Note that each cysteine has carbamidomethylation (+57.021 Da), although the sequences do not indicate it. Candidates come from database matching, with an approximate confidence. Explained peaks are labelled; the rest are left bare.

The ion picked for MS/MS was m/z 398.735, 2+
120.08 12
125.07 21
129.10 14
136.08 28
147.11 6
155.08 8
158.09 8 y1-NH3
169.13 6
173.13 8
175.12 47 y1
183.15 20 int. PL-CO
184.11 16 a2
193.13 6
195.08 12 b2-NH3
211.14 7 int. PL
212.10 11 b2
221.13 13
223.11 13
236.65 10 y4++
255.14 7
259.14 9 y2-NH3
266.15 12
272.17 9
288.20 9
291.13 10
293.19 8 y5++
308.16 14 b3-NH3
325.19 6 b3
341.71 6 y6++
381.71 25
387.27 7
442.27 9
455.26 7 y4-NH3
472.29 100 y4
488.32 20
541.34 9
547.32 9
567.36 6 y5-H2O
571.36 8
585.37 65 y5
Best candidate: NPLPVTR
Confidence in the match: medium
Next best: NPPTVLR, very low

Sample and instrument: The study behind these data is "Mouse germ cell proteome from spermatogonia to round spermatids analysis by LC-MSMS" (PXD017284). Sample from Mus musculus. The proteins were cleaved with trypsin. Setup: Q Exactive HF, HCD.